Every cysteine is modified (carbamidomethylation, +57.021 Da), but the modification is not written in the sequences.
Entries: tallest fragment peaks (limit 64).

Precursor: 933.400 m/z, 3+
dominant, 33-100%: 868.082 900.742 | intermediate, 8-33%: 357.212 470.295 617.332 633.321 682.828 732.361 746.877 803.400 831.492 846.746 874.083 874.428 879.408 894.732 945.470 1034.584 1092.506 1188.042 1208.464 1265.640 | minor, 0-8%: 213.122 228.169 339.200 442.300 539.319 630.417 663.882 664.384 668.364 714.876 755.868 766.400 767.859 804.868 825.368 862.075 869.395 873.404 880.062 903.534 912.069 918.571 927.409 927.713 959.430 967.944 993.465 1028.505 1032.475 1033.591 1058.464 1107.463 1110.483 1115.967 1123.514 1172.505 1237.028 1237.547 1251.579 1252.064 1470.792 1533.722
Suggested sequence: KVELS(ph)ES(ph)EEDKGSKM(ox)AAADSVQQR
How sure: high
Modified residues: phosphorylation on S5, phosphorylation on S7 and oxidation on M15; Formula: C106H182N32O50P2S; Matched intensity: 49%; From protein: Serine/arginine repetitive matrix protein 1 (Srrm1, Q52KI8); Location: 457-480; Taxon: Mus musculus; Residues whose order the peaks leave open: K1-V2, S5-D10, G12-K14, S20-R24
Ions assigned: 228.169 -> b(2)+ | 339.200 -> b(3)-H2O+ | 357.212 -> b(3)+ | 442.300 -> a(4)+ | 470.295 -> b(4)+ | 539.319 -> b(5)-H3PO4+ | 617.332 -> y(5)+ | 668.364 -> b(6)-H3PO4+ | 682.828 -> y(13)++ | 714.876 -> y(14)-CH4SO++ | 732.361 -> y(6)+ | 746.877 -> y(14)++ | 803.400 -> y(7)+ | 874.428 -> y(8)+ | 900.742 -> precursor-H3PO4+++ | 912.069 -> precursor-CH4SO+++ | 945.470 -> y(9)+ | 967.944 -> y(18)-H3PO4++ | 1028.505 -> y(10)-CH4SO+ | 1092.506 -> y(10)+ | 1115.967 -> y(20)-H3PO4++ | 1172.505 -> y(21)-H3PO4++ | 1208.464 -> b(10)-H3PO4+ | 1237.028 -> y(22)-H3PO4++ | 1237.547 -> y(22)-H3PO4++ M+1

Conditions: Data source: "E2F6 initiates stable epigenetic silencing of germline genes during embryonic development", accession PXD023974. Taxon: Mus musculus. Sample details: strain: E14TG2a embryonic stem cells; material: nuclear extract; genotype: control (no tagged E2F6); treatment: anti-HA immunoprecipitation. MS instrument: Q Exactive Plus.